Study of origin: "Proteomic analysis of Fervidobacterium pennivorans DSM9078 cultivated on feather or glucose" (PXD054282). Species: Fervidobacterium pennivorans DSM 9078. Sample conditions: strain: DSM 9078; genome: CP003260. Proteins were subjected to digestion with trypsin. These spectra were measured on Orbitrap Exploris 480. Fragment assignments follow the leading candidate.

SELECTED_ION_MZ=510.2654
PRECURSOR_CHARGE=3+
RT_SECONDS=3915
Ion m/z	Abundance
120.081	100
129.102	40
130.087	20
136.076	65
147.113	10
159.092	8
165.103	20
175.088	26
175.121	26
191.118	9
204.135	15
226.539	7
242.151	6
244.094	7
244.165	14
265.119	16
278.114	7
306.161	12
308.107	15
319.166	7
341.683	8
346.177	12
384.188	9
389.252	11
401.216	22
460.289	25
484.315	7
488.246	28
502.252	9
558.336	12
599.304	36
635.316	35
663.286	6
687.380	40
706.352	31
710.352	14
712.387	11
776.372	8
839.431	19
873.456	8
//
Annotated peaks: {"120.081": "F immonium", "129.102": "a2", "136.076": "Y immonium", "175.121": "y1", "384.188": "y3-NH3", "401.216": "y3", "488.246": "y4", "635.316": "y5", "706.352": "y6", "710.352": "b6"}
Candidate sequences: {"VGKDFYLAFSPER": "99%"}
PTMs: none; Chemical formula: C72H105N17O20; Theoretical neutral mass: 1527.7722 Da; Bonds covered: 6 of 12; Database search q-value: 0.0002; Source protein: Nucleotide sugar dehydrogenase (Ferpe_0090, H9U9Q9); Protein positions: 151-163; Neutral mass: 1527.774 Da